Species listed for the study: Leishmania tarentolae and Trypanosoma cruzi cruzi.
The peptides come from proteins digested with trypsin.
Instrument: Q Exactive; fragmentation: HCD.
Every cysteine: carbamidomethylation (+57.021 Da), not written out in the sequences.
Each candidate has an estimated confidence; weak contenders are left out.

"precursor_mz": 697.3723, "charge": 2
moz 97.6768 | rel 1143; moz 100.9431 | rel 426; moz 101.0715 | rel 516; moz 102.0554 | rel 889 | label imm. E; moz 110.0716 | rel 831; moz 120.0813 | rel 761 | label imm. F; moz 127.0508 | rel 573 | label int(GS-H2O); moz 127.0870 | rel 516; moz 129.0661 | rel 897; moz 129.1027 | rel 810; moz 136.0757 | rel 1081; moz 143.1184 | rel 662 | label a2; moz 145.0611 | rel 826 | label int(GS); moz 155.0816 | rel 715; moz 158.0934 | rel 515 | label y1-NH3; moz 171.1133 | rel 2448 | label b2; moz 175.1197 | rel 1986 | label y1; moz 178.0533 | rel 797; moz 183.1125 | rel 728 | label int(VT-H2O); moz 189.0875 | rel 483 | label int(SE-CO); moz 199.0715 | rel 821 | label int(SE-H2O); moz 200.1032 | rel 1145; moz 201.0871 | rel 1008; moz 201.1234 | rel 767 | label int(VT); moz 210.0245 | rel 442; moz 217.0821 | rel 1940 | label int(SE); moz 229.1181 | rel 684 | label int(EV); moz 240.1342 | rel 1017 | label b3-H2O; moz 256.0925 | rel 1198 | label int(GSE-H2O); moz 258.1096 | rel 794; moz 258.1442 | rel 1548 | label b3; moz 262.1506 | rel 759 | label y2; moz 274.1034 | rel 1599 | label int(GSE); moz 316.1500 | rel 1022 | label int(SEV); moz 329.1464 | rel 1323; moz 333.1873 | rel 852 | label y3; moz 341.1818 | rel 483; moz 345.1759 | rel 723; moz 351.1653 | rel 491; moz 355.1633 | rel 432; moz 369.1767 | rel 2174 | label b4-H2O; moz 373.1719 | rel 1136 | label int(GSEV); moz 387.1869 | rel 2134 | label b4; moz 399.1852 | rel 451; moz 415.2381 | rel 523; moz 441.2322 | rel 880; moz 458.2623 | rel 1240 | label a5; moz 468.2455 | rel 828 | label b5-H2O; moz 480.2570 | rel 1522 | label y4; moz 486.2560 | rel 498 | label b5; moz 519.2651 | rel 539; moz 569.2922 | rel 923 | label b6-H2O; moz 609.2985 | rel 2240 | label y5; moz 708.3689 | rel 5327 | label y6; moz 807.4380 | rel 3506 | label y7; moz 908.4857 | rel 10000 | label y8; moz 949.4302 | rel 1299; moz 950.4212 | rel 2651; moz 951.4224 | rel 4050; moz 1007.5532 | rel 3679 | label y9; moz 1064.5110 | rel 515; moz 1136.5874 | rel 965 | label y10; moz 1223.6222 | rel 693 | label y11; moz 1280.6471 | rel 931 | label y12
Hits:
#1 LGSEVTVVEFASR (confidence 0.99)
Monoisotopic mass: 1392.7249 Da | Backbone bonds with an ion: 12 of 12 | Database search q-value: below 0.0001 | Precursor neutral mass: 1392.730 Da | Residues the ladder does not order: none